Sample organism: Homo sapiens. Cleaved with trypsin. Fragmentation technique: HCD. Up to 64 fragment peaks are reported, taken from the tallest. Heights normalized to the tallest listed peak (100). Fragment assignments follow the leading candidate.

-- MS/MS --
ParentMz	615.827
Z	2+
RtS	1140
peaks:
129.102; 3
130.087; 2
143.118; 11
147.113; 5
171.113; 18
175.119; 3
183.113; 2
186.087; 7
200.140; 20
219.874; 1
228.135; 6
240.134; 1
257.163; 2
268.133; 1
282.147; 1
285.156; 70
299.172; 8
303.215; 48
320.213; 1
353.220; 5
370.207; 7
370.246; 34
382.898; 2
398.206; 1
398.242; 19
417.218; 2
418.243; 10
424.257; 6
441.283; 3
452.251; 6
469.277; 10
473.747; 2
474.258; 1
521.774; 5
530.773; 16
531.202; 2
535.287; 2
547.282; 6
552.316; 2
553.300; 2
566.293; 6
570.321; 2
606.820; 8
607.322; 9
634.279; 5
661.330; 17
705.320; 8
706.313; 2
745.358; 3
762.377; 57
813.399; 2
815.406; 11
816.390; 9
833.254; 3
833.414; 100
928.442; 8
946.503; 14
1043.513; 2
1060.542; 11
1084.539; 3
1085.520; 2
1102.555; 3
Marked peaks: 147.113 y1 +K; 303.215 y2 +R; 418.243 y3 +D; 547.282 y4 +E; 661.330 y5 +N; 762.377 y6 +T; 833.414 y7 +A; 946.503 y8 +I; 473.747 y8^2+; 1060.542 y9 +N; 530.773 y9^2+; 566.293 y10^2+ +A; 171.113 b2 +VA; 285.156 b3 +N; 398.242 b4 +I; 469.277 b5 +A; 570.321 b6 +T; 928.442 b9 +NED; 1084.539 b10 +R; 129.102 y1-18; 130.087 y1-17; 745.358 y6-17; 815.406 y7-18; 816.390 y7-17; 1043.513 y9-17; 521.774 y9-18^2+; 268.133 b3-17; 452.251 b5-17; 552.316 b6-18; 553.300 b6-17; 143.118 a2; 257.163 a3; 370.246 a4; 441.283 a5; 606.820 precursor-18^2+; 607.322 precursor-17^2+; 186.087 internal AN; 200.140 internal NI-28; 228.135 internal NI; 299.172 internal ANI; 370.207 internal ANIA
Top hit: VANIATNEDRK (prob. 99%)
Formula: C50H87N17O19 | Theoretical neutral mass: 1229.6364 Da | Share of listed intensity explained: 91% | Bonds covered: 10 of 10 | Observed mass: 1229.639 Da | Order not fixed by the main ion series: none